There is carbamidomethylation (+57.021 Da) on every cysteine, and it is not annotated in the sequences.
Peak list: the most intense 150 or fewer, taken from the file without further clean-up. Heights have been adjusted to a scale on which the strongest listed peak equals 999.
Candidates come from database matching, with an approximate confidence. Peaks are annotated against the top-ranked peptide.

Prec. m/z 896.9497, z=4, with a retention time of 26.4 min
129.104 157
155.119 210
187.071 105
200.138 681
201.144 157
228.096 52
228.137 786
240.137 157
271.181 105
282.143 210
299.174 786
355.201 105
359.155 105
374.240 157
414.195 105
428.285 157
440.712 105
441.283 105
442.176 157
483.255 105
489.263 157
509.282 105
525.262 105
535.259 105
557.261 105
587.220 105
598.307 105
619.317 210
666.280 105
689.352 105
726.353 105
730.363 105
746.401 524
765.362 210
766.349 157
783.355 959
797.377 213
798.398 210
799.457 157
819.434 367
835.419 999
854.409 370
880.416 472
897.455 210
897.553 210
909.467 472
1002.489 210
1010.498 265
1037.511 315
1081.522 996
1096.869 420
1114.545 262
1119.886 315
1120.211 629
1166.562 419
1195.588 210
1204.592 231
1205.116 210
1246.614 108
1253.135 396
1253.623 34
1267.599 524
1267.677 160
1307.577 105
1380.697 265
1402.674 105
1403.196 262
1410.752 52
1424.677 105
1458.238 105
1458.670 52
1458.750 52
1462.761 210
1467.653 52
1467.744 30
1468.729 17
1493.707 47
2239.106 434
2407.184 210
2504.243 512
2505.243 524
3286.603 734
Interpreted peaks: [(374.24, "y3 +NLK"), (489.26, "y4 +D"), (746.40, "y7 +GSL"), (909.47, "y8 +Y"), (1037.51, "y9 +Q"), (1166.56, "y10 +E"), (1267.60, "y11 +T"), (1380.70, "y12 +I"), (2239.11, "y20"), (2407.18, "y22 +PA"), (2504.24, "y23 +P"), (835.42, "y23^3"), (1402.67, "y27^2"), (3286.60, "y31"), (1119.89, "y32^3 +A"), (228.14, "b2 +NL"), (299.17, "b3 +A"), (525.26, "b5 +PE"), (1081.52, "b11"), (1010.50, "y18-NH3^2"), (1195.59, "y22-NH3^2"), (282.14, "b3-NH3"), (766.35, "b16-NH3^2"), (200.14, "a2"), (271.18, "a3"), (187.07, "internal-GE"), (359.16, "internal-TEQ"), (441.28, "internal-LAQK"), (483.26, "internal-PEKQ"), (2505.24, "y23 isotope")]
Assignment: NLAPEKQGGGEPPASDSELAQKITEQYGSLDNLK
Posterior probability: 90%
Other contenders: none in contention
Molecular formula: C153H246N42O57 | Mass error: +1.5 ppm | Stretches of unproven order: N1-L2, P4-E5, K6-Q7, G8-E11, P13-A14, S15-K22, G28-L30, N32-K34

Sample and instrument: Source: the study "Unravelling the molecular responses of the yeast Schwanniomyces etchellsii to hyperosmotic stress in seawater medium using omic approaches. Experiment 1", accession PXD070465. Sample details: organism: Schwanniomyces etchellsii; strain: CECT 11406; material: yeast cells. The protease here was trypsin. MS used: TripleTOF 6600+.